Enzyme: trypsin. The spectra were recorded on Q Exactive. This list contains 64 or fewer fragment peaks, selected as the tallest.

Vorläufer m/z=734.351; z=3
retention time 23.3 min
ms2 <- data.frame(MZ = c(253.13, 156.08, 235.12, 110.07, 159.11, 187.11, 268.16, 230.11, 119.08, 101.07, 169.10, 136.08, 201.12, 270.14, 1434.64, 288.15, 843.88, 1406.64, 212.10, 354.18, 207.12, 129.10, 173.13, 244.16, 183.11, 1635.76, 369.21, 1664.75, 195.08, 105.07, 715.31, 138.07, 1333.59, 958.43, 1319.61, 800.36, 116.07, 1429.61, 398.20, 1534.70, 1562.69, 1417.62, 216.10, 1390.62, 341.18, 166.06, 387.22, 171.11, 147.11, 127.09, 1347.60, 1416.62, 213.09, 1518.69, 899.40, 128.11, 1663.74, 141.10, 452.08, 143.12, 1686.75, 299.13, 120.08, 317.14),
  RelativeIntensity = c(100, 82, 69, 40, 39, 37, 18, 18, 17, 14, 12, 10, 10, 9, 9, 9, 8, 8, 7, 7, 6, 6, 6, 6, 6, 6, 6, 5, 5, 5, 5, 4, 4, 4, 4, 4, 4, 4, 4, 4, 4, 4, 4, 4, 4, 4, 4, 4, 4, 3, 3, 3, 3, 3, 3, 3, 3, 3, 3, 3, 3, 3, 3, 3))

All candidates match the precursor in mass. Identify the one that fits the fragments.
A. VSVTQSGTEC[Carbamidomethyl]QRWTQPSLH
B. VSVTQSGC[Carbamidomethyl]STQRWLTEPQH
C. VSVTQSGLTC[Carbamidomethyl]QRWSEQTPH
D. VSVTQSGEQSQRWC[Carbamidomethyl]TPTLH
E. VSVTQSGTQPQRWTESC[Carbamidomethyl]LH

The answer is C.

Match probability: 99%
Fragment ions: 156.08 (y1) | 253.13 (y2) | 354.18 (y3) | 1429.61 (y11) | 715.31 (y11++) | 800.36 (y13++) | 1686.75 (y14) | 843.88 (y14++) | 958.43 (y16++) | 187.11 (b2) | 387.22 (b4) | 138.07 (y1-H2O) | 235.12 (y2-H2O) | 899.40 (y15-NH3++) | 169.10 (b2-H2O) | 268.16 (b3-H2O) | 369.21 (b4-H2O) | 159.11 (a2) | 143.12 (int. GL-CO) | 171.11 (int. GL) | 173.13 (int. VT-CO) | 183.11 (int. VT-H2O) | 201.12 (int. VT) | 212.10 (int. TQ-H2O) | 216.10 (int. QS) | 230.11 (int. TQ) | 270.14 (int. SVT-H2O) | 288.15 (int. SVT) | 299.13 (int. TQS-H2O) | 317.14 (int. TQS) | 101.07 (imm. Q) | 110.07 (imm. H)